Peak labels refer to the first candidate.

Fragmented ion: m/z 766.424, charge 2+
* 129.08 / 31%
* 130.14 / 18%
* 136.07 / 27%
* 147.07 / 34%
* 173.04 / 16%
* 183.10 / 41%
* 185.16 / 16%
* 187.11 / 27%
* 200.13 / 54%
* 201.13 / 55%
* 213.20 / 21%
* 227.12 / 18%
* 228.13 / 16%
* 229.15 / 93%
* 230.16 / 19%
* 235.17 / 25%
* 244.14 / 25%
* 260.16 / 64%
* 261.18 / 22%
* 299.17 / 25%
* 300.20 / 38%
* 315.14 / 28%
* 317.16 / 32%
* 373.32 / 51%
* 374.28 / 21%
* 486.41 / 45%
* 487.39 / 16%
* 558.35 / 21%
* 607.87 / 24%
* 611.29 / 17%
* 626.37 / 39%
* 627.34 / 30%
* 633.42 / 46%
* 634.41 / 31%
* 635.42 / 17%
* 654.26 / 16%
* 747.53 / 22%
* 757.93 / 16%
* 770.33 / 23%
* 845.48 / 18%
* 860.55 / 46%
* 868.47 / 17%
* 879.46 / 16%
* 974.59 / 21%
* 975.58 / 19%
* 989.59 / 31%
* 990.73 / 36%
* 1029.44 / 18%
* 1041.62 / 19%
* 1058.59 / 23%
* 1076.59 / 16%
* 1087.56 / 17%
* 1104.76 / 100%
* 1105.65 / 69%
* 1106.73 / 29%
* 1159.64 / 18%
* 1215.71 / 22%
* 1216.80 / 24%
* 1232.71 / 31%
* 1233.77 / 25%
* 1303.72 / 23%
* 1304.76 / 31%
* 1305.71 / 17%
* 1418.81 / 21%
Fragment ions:
147.07,y_1+ +K
260.16,y_2+ +L
373.32,y_3+ +I
486.41,y_4+ +L
633.42,y_5+ +F
860.55,y_7+ +NL
989.59,y_8+ +E
1104.76,y_9+ +D
1232.71,y_10+ +Q
1303.72,y_11+ +A
1418.81,y_12+ +D
229.15,b_2+ +LD
300.20,b_3+ +A
1159.64,b_10+
129.08,y_1-H2O+
1215.71,y_10-NH3+
607.87,y_10-H2O++
654.26,b_6-H2O+
1029.44,b_9-NH3+
201.13,a_2+
487.39,y_4+ isotope
1105.65,y_9+ isotope
1233.77,y_10+ isotope
First choice: LDAQDENLFLILK
Assignment confidence: 0.99
Matched intensity: 49%
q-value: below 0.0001

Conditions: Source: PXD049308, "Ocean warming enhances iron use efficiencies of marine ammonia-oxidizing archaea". Sample: Nitrosopumilus maritimus SCM1. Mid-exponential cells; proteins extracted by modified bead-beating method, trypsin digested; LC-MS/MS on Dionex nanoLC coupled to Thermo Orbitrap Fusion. Sample conditions: strain: SCM1; material: whole cells; medium: trace metal clean medium with 1 mM ammonia. Digested with trypsin. Data acquired on Orbitrap Fusion. Fragment m/z values are accurate only to about 0.5.